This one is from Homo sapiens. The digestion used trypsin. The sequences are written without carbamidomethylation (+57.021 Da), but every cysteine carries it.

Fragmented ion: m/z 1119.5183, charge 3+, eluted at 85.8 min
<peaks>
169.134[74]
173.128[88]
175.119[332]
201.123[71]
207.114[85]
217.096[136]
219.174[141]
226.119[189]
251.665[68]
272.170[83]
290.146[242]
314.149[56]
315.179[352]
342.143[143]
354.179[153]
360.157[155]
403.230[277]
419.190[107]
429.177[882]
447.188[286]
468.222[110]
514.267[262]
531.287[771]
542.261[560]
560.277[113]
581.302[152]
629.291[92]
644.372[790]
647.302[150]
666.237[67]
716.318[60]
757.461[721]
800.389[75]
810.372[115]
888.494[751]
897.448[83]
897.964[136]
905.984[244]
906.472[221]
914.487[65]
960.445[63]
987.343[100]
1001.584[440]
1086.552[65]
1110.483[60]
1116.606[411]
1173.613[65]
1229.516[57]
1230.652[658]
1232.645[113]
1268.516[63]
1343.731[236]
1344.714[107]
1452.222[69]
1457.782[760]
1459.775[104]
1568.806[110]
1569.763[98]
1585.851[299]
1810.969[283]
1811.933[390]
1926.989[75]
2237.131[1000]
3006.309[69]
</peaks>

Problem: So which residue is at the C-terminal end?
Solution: That is arginine (R).

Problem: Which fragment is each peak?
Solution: 429.18 (b4-H2O) | 644.37 (y5) | 531.29 (y4) | 1457.78 (y12) | 888.49 (y7) | 757.46 (y6) | 1230.65 (y10) | 542.26 (b5-H2O) | 1001.58 (y8) | 1116.61 (y9) | 175.12 (y1) | 1585.85 (y13) | 447.19 (b4) | 1810.97 (y15) | 403.23 (y3) | 514.27 (y4-NH3) | 905.98 (y15²⁺) | 290.15 (y2) | 1343.73 (y11) | 226.12 (internal PQ) | 360.16 (b3) | 354.18 (internal PQQ) | 581.30 (internal PQQNL) | 647.30 (b6) | 342.14 (b3-H2O) | 560.28 (b5) | 468.22 (internal PQQN) | 1568.81 (y13-NH3) | 419.19 (a4) | 629.29 (b6-H2O) | 173.13 (internal SI-CO) | 897.45 (y15-NH3²⁺) | 201.12 (internal SI) | 1268.52 (b12) | 716.32 (b7-H2O)

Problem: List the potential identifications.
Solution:
- (pyro)-QTFSISSM(ox)SENGYDPQQNLNDLMLLQLDR (99%)

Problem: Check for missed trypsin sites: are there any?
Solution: It has none.

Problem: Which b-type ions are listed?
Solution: b3, b4, b5, b6 and b12.

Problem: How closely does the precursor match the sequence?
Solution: The calculated m/z is 1119.5185, so the error is -0.2 ppm.

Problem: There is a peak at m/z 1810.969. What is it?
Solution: That peak, m/z 1810.969, is y15: the last 15 residues (PQQNLNDLMLLQLDR), charge 1+.